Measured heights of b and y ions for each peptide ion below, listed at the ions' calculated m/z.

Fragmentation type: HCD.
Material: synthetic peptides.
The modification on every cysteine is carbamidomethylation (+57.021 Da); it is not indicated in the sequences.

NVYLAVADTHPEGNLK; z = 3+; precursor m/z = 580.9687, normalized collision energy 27
1251.633 = 47 [y12]
1081.527 = 136 [y10]
797.897 = 290 [b15++]
794.416 = 133 [y7]
764.394 = 1000 [y14++]
741.355 = 559 [b14++]
682.862 = 563 [y13++]
657.357 = 384 [y6]
626.320 = 751 [y12++]
591.301 = 227 [b11++]
590.801 = 350 [y11++]
561.303 = 100 [b5]
541.267 = 243 [y10++]
505.749 = 48 [y9++]
490.266 = 79 [b4]
431.261 = 58 [y4]
377.182 = 279 [b3]
260.197 = 34 [y2]
216.134 = 39 [y4++]
214.119 = 560 [b2]
147.113 = 221 [y1]

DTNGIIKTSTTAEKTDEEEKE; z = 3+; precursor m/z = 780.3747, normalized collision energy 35
1136.495 = 136 [y9]
1007.453 = 179 [y8]
879.358 = 293 [y7]
863.405 = 217 [y15++]
843.457 = 123 [b8]
501.230 = 220 [b5]
405.198 = 211 [y3]
388.146 = 1000 [b4]
276.155 = 865 [y2]
217.082 = 565 [b2]
148.060 = 642 [y1]

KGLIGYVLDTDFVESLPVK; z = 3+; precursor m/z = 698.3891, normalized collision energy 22
1322.699 = 136 [b12]
1249.631 = 90 [y11]
1175.631 = 345 [b11]
1134.604 = 77 [y10]
1060.604 = 100 [b10]
1033.556 = 214 [y9]
959.556 = 178 [b9]
918.529 = 299 [y8]
844.529 = 175 [b8]
775.909 = 118 [b14++]
771.461 = 658 [y7]
731.445 = 403 [b7]
711.387 = 202 [b13++]
672.393 = 1000 [y6]
661.853 = 594 [b12++]
632.377 = 205 [b6]
588.319 = 346 [b11++]
567.806 = 71 [y10++]
543.350 = 289 [y5]
530.805 = 105 [b10++]
459.768 = 163 [y8++]
456.318 = 180 [y4]
412.292 = 117 [b4]
386.234 = 111 [y7++]
343.234 = 486 [y3]
147.113 = 129 [y1]

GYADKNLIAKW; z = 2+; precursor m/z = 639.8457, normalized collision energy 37
1058.599 = 196 [y9]
946.499 = 127 [b9]
875.462 = 245 [b8]
872.535 = 127 [y7]
762.378 = 714 [b7]
649.294 = 500 [b6]
535.251 = 253 [b5]
529.803 = 111 [y9++]
407.156 = 189 [b4]
404.229 = 252 [y3]
333.192 = 738 [y2]
292.129 = 271 [b3]
221.092 = 903 [b2]
205.097 = 1000 [y1]

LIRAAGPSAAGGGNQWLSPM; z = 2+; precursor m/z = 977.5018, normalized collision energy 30
1727.828 = 10 [y18]
1707.893 = 181 [b18]
1620.860 = 111 [b17]
1507.776 = 73 [b16]
1321.697 = 161 [b15]
1193.639 = 73 [b14]
1079.596 = 37 [b13]
1022.574 = 44 [b12]
965.553 = 52 [b11]
908.531 = 128 [b10]
854.450 = 48 [b18++]
837.494 = 104 [b9]
810.934 = 57 [b17++]
766.457 = 31 [b8]
754.392 = 123 [b16++]
661.352 = 157 [b15++]
633.307 = 13 [y5]
597.323 = 33 [b14++]
582.372 = 70 [b6]
540.301 = 13 [b13++]
525.351 = 108 [b5]
511.791 = 8 [b12++]
454.314 = 34 [b4]
383.277 = 51 [b3]
334.143 = 288 [y3]
247.111 = 1000 [y2]
227.175 = 34 [b2]
150.058 = 25 [y1]

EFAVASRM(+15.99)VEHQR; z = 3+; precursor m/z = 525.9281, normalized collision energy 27
815.383 = 4 [y6]
723.867 = 50 [y12++]
701.333 = 4 [b12++]
668.347 = 11 [y5]
650.333 = 740 [y11++]
637.303 = 3 [b11++]
614.814 = 393 [y10++]
569.279 = 36 [y4]
565.280 = 1000 [y9++]
529.762 = 226 [y8++]
518.261 = 3 [b5]
504.253 = 5 [b9++]
486.246 = 21 [y7++]
447.224 = 10 [b4]
440.236 = 57 [y3]
408.195 = 3 [y6++]
348.155 = 56 [b3]
303.178 = 11 [y2]
285.143 = 3 [y4++]
277.118 = 93 [b2]
220.622 = 14 [y3++]
175.119 = 17 [y1]

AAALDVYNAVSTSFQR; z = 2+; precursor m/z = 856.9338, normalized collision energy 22
1538.749 = 56 [b15]
1499.749 = 56 [y13]
1386.665 = 404 [y12]
1271.638 = 147 [y11]
1176.589 = 73 [b12]
1172.569 = 780 [y10]
1075.542 = 74 [b11]
1009.506 = 521 [y9]
988.510 = 314 [b10]
895.463 = 298 [y8]
889.441 = 254 [b9]
824.426 = 446 [y7]
818.404 = 112 [b8]
750.378 = 110 [y13++]
725.358 = 1000 [y6]
704.361 = 141 [b7]
638.326 = 146 [y5]
541.298 = 341 [b6]
537.278 = 249 [y4]
450.246 = 122 [y3]
442.230 = 260 [b5]
327.203 = 118 [b4]
303.178 = 67 [y2]
214.119 = 209 [b3]
175.119 = 112 [y1]
143.081 = 51 [b2]

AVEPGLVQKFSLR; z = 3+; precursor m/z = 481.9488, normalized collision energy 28
1047.631 = 25 [y9]
990.609 = 9 [y8]
877.525 = 69 [y7]
778.457 = 123 [y6]
686.901 = 14 [y12++]
650.398 = 64 [y5]
637.367 = 241 [y11++]
635.364 = 2 [b12++]
572.846 = 1000 [y10++]
524.319 = 127 [y9++]
522.303 = 74 [y4]
495.808 = 30 [y8++]
439.266 = 90 [y7++]
397.208 = 6 [b4]
389.732 = 16 [y6++]
375.235 = 39 [y3]
325.703 = 10 [y5++]
300.155 = 35 [b3]
288.203 = 9 [y2]
261.655 = 2 [y4++]
175.119 = 20 [y1]
171.113 = 256 [b2]

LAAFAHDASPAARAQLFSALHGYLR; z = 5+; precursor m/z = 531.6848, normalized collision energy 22
948.989 = 8 [b19++]
884.426 = 24 [b9]
751.394 = 9 [y21+++]
739.879 = 7 [b15++]
727.715 = 18 [y20+++]
682.029 = 59 [y19+++]
645.347 = 29 [y5]
643.687 = 51 [y18+++]
620.008 = 72 [y17+++]
611.330 = 6 [b6]
590.997 = 243 [y16+++]
558.646 = 21 [y15+++]
534.967 = 5 [y14+++]
532.288 = 1000 [y9++]
508.288 = 50 [y4]
451.266 = 4 [y3]
442.717 = 41 [b9++]
399.201 = 20 [b8++]
379.719 = 9 [y6++]
363.682 = 15 [b7++]
323.177 = 47 [y5++]
306.171 = 21 [y8+++]
306.169 = 21 [b6++]
256.166 = 39 [b3]
185.128 = 390 [b2]

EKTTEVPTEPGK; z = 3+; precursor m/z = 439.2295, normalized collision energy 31
688.351 = 92 [b6]
628.330 = 881 [y6]
589.283 = 378 [b5]
531.277 = 159 [y5]
508.251 = 48 [b9++]
430.230 = 125 [y4]
314.669 = 1000 [y6++]
301.187 = 925 [y3]
258.145 = 111 [b2]
204.134 = 104 [y2]
147.113 = 183 [y1]

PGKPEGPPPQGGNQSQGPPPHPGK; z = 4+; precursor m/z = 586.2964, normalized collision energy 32
1357.661 = 39 [y14]
1341.655 = 14 [b14]
1243.618 = 14 [y12]
1213.596 = 18 [b13]
1099.553 = 24 [b12]
1001.516 = 119 [y10]
985.510 = 59 [b10]
917.453 = 19 [y19++]
914.484 = 87 [y9]
840.416 = 292 [y17++]
807.387 = 83 [b17++]
791.890 = 377 [y16++]
786.426 = 1000 [y8]
778.876 = 21 [b16++]
760.399 = 106 [b8]
743.363 = 66 [y15++]
729.404 = 693 [y7]
714.847 = 100 [b15++]
679.334 = 141 [y14++]
671.331 = 250 [b14++]
663.346 = 309 [b7]
650.823 = 13 [y13++]
632.352 = 770 [y6]
622.313 = 13 [y12++]
607.302 = 281 [b13++]
566.293 = 291 [b6]
550.280 = 92 [b12++]
535.299 = 257 [y5]
521.769 = 88 [b11++]
509.272 = 138 [b5]
501.262 = 29 [y10++]
493.259 = 346 [b10++]
457.746 = 12 [y9++]
438.246 = 134 [y4]
429.229 = 228 [b9++]
393.716 = 83 [y8++]
380.703 = 614 [b8++]
380.229 = 86 [b4]
365.206 = 305 [y7++]
332.177 = 631 [b7++]
316.679 = 60 [y6++]
301.187 = 773 [y3]
283.650 = 15 [b6++]
283.176 = 362 [b3]
204.134 = 83 [y2]
155.081 = 205 [b2]
147.113 = 60 [y1]

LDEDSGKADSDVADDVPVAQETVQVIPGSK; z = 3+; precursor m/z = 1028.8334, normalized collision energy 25
1899.845 = 10 [b19]
1828.808 = 19 [b18]
1632.687 = 258 [b16]
1551.874 = 6 [y15]
1533.619 = 70 [b15]
1452.806 = 367 [y14]
1418.592 = 16 [b14]
1364.170 = 5 [y27++]
1355.753 = 27 [y13]
1349.141 = 65 [b26++]
1306.656 = 6 [y26++]
1303.565 = 37 [b13]
1292.599 = 125 [b25++]
1256.684 = 104 [y12]
1243.064 = 71 [b24++]
1232.528 = 79 [b12]
1185.647 = 95 [y11]
1179.035 = 30 [b23++]
1133.459 = 39 [b11]
1129.501 = 23 [b22++]
1078.977 = 37 [b21++]
1057.589 = 83 [y10]
1018.432 = 15 [b10]
1014.456 = 18 [b20++]
950.426 = 24 [b19++]
931.400 = 23 [b9]
928.546 = 83 [y9]
926.986 = 5 [y18++]
914.908 = 29 [b18++]
865.374 = 29 [b17++]
827.499 = 47 [y8]
816.847 = 120 [b16++]
816.373 = 25 [b8]
776.441 = 23 [y15++]
767.313 = 413 [b15++]
745.336 = 26 [b7]
728.430 = 96 [y7]
726.906 = 669 [y14++]
709.799 = 43 [b14++]
678.380 = 5 [y13++]
652.286 = 26 [b13++]
628.846 = 9 [y12++]
616.768 = 40 [b12++]
600.372 = 53 [y6]
593.327 = 10 [y11++]
567.233 = 22 [b11++]
560.220 = 9 [b5]
501.303 = 176 [y5]
473.188 = 22 [b4]
388.219 = 1000 [y4]
373.172 = 15 [b7++]
358.161 = 12 [b3]
291.166 = 30 [y3]
234.145 = 11 [y2]
229.118 = 23 [b2]
147.113 = 11 [y1]

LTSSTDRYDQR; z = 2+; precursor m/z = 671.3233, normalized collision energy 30
1167.528 = 40 [b10]
1040.476 = 215 [y8]
1039.469 = 887 [b9]
761.379 = 16 [b7]
737.369 = 23 [y5]
614.781 = 8 [y10++]
605.278 = 16 [b6]
581.268 = 9 [y4]
564.257 = 23 [y9++]
477.225 = 6 [y7++]
418.204 = 5 [y3]
369.188 = 137 [y5++]
303.178 = 1000 [y2]
215.139 = 36 [b2]
175.119 = 62 [y1]